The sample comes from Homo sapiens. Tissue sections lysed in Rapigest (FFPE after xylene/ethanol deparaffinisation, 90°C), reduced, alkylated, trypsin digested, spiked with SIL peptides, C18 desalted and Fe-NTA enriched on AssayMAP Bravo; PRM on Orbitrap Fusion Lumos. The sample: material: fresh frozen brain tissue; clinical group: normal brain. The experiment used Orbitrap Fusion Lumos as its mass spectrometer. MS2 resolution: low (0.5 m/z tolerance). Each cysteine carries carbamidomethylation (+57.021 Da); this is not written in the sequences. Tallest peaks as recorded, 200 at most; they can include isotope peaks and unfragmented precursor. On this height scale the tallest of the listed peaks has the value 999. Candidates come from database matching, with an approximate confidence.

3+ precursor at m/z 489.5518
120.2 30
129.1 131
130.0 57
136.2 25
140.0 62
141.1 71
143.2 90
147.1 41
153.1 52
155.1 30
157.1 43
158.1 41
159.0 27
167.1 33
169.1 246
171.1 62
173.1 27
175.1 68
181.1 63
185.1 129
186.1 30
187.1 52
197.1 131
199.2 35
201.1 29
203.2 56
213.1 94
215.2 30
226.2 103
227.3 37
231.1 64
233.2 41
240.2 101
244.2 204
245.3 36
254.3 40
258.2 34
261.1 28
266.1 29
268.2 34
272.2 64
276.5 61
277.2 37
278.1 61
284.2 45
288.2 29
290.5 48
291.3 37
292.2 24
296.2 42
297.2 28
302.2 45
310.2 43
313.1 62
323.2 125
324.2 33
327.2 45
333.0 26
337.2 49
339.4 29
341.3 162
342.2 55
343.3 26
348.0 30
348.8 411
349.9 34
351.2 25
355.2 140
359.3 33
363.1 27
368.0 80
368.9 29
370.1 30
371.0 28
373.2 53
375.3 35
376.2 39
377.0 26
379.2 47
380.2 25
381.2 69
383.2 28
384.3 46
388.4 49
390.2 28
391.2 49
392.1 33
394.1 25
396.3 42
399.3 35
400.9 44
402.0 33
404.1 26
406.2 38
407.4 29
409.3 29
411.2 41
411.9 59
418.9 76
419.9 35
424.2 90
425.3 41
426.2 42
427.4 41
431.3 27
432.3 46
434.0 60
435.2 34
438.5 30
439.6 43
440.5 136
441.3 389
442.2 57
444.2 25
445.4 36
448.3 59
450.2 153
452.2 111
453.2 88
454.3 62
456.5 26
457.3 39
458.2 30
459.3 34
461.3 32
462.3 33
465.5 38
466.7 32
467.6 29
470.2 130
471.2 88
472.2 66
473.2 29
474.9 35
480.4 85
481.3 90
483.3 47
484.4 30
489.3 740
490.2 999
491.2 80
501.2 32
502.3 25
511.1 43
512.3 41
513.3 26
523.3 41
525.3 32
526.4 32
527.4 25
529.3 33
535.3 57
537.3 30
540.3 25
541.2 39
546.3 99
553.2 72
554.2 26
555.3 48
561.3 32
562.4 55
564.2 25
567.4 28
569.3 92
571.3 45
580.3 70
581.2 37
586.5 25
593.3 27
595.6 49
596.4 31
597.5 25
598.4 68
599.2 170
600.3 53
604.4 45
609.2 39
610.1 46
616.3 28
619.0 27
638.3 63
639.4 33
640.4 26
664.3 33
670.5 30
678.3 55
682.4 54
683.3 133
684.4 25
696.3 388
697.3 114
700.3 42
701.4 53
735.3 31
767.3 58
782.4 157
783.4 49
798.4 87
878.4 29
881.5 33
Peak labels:
mz,ion
147.1,y1 +K
244.2,y2 +P
599.2,y5 +SST(+79.97)
696.3,y6 +P
348.8,y6(2+)
767.3,y7 +A
384.3,y7(2+)
231.1,b2 +ET
470.2,b5 +PAA
571.3,b6 +T
700.3,b7 +E
129.1,y1-H2O
327.2,y3-H3PO4
501.2,y5-H3PO4
598.4,y6-H3PO4
450.2,y9-H3PO4(2+)
213.1,b2-H2O or y3(2+)
600.3,y5 M+1
697.3,y6 M+1
Proposed sequence: ETPAATEAPSST(+79.97)PK (confidence 75%); ETPAATEAPSS(+79.97)TPK (confidence 15%); ETPAATEAPS(+79.97)STPK (confidence 5%)
Same sequence; the site is what is uncertain.
Protein: Brain acid soluble protein 1 (BASP1, P80723) | Organism: Homo sapiens | Precursor neutral mass: 1465.634 Da